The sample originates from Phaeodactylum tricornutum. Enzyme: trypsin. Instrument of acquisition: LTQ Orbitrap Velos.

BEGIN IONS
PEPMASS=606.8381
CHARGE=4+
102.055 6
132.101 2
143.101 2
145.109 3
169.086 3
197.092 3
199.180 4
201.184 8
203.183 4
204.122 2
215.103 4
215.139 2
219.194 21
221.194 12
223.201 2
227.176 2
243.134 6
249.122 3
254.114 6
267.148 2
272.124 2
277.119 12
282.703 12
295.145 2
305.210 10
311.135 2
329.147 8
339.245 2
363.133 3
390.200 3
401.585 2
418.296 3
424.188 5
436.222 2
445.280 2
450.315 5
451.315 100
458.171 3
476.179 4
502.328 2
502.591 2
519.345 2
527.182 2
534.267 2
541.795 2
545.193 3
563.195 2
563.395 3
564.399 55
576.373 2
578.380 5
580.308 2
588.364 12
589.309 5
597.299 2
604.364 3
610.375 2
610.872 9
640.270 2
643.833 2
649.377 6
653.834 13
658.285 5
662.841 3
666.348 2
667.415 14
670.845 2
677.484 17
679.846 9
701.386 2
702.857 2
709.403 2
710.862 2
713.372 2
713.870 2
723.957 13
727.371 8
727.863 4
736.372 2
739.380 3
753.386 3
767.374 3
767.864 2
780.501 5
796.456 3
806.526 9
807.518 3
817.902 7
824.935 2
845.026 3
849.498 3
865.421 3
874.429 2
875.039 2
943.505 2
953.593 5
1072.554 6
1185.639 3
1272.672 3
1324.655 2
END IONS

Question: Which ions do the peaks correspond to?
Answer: 102.06 = E immonium, 197.09 = b2-18, 199.18 = int. LL-28, 215.10 = b2, 215.14 = int. EL-28, 227.18 = int. LL, 243.13 = int. EL, 249.12 = int. EF-28, 254.11 = b3-18, 267.15 = int. FF-28, 272.12 = b3, 277.12 = int. EF, 282.70 = y2(2+), 295.15 = int. FF, 305.21 = tag ion, 311.14 = b4-18, 329.15 = b4, 339.25 = y3(2+), 363.13 = int. TGGM[+15.9949], 390.20 = int. FEL, 424.19 = int. EFF, 451.32 = y1, 458.17 = b5-18, 476.18 = b5, 545.19 = b6-18, 564.40 = y2, 589.31 = b9-18(2+), 649.38 = int. SK[+304.2054]E, 653.83 = b10-18(2+), 658.29 = b7-18, 662.84 = b10(2+), 677.48 = y3, 727.37 = b11-18(2+), 727.86 = b11-17(2+), 736.37 = b11(2+), 806.53 = y4, 865.42 = b13-18(2+), 874.43 = b13(2+), 953.59 = y5, 1324.66 = b10

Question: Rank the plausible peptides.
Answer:
  [+42.0106]-ATGGM[+15.9949]SLSK[+304.2054]EFFELLK[+304.2054]	secure, 99%

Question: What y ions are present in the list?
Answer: y1, y2, y3, y4 and y5.

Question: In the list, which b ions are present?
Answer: b2, b3, b4, b5, b10, b11 and b13.

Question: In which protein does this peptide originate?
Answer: Clathrin/coatomer adaptor adaptin-like N-terminal domain-containing protein (PTTT1_LOCUS17244, A0A8J9X3R0), residues 2 to 17.